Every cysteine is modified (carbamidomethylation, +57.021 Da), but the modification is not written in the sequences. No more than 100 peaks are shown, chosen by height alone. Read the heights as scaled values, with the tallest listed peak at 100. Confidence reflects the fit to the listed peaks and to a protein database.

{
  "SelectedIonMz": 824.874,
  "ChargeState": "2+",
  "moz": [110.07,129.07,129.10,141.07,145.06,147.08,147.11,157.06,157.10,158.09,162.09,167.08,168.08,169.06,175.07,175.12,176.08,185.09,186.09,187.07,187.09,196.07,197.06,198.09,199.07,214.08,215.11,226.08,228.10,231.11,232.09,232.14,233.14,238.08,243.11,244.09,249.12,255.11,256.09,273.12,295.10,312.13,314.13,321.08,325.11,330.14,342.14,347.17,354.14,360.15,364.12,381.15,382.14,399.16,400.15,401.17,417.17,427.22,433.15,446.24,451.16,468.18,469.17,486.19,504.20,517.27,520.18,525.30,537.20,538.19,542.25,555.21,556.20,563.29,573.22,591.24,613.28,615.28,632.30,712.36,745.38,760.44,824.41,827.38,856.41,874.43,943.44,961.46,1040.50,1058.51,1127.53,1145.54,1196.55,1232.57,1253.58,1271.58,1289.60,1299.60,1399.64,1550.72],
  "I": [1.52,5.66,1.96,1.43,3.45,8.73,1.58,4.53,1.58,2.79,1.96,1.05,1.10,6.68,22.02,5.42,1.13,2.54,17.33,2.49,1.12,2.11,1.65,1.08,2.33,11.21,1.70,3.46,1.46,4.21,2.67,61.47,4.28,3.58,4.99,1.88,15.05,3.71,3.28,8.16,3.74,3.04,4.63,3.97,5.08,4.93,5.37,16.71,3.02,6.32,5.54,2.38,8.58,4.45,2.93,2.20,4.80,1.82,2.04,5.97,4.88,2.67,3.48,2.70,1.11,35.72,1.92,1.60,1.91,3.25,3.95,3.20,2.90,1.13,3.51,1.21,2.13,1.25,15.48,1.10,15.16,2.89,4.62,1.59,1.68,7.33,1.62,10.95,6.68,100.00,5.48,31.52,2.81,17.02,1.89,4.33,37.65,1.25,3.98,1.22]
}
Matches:
#1 SSGQGSSPSELDAVDGR, probability 99%
Modifications: none; Molecular formula: C64H105N21O30; Theoretical neutral mass: 1647.7336 Da; Matched intensity: 79%; Observed mass: 1647.733 Da; Residues the ladder does not order: none
Fragment assignments: y1+ 175.12; y2+ 232.14; y3+ 347.17; y4+ 446.24; y5+ 517.27; y6+ 632.30; y7+ 745.38; y8+ 874.43; y9+ 961.46; y10+ 1058.51; y11+ 1145.54; y12+ 1232.57; y13+ 1289.60; b2+ 175.07; b3+ 232.09; b4+ 360.15; b5+ 417.17; b6+ 504.20; b7+ 591.24; y1-NH3+ 158.09; y2-NH3+ 215.11; y3-NH3+ 330.14; y6-NH3+ 615.28; y8-H2O+ 856.41; y9-H2O+ 943.44; y10-H2O+ 1040.50; y11-H2O+ 1127.53; y13-H2O+ 1271.58; y14-H2O+ 1399.64; b2-H2O+ 157.06; b3-H2O+ 214.08; b4-H2O+ 342.14; b5-H2O+ 399.16; b5-NH3+ 400.15; b6-H2O+ 486.19; a2+ 147.08; int(SG) 145.06; int(SP-CO) 157.10; int(SP-H2O) 167.08; int(SP) 185.09; int(GQ) 186.09; int(DA) 187.07; int(GQG) 243.11; int(SGQ-H2O) 255.11; int(SGQ) 273.12; int(PSE) 314.13; int(SPSE) 401.17; int(PSEL) 427.22; int(PSELD) 542.25; int(PSELDA) 613.28; b2+ isotope 176.08; int(GQ) isotope 187.09; y2+ isotope 233.14

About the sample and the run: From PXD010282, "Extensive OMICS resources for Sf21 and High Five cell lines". Organisms in this study: Spodoptera frugiperda and Trichoplusia ni. Sample conditions: strain: Sf21; material: cells; extract: tryptic peptides, high pH reversed-phase prefractionated; method: MaxQuant Andromeda peak list, HCD FTMS. The digestion used trypsin. Fragment m/z values are singly charged equivalents where a charge could be assigned, and as recorded otherwise.